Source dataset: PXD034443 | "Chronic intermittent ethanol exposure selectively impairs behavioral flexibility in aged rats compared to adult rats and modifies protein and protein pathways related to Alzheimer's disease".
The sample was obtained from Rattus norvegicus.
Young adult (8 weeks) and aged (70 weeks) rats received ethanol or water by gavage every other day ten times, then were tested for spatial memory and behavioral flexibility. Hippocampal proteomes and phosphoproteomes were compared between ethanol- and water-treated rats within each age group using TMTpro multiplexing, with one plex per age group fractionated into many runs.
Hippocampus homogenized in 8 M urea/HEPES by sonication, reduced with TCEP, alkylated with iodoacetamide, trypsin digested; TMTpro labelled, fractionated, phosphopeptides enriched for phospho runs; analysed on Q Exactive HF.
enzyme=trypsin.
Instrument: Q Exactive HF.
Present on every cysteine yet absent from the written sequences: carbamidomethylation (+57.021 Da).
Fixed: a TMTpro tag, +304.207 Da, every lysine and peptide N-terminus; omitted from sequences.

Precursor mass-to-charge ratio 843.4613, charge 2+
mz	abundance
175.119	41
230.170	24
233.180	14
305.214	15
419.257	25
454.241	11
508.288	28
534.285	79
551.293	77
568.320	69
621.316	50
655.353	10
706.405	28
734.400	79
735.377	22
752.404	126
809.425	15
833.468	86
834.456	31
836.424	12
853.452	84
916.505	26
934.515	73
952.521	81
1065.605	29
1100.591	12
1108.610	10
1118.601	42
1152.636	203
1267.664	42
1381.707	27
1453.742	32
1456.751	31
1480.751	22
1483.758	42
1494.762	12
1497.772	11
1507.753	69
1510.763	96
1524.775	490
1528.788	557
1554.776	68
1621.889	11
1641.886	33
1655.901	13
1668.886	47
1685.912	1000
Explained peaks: y1 at 175.119, cleaved tag at 305.214, b1 at 419.257, y4-NH3 at 454.241, b2 at 534.285, y5-NH3 at 551.293, y5 at 568.320, b3 at 621.316, y6 at 655.353, a4 at 706.405, b4 at 734.400, y7-NH3 at 735.377, y7 at 752.404, b5 at 833.468, prec-H2O++ at 834.456, y8-NH3 at 836.424, y8 at 853.452, b6-H2O at 916.505, b6 at 934.515, y9 at 952.521, y10 at 1065.605, b8-H2O at 1100.591, b8 at 1118.601, y11 at 1152.636, y12 at 1267.664, b12-NH3 at 1494.762, prec at 1685.912
Top candidate: NDSIVTPSPPQAR
Probability: 99%
Not ruled out: none found
Molecular formula: C66[13C]7H121N19[15N]2O24
Calculated mass: 1684.9069 Da
Intensity explained: 59%
Bond coverage: 9 of 12
Source protein: Mitochondrial fission factor (Mff, A0A0G2K8F3)
Residues: 170-182
Protein's organism: Rattus norvegicus
Measured neutral mass: 1684.908 Da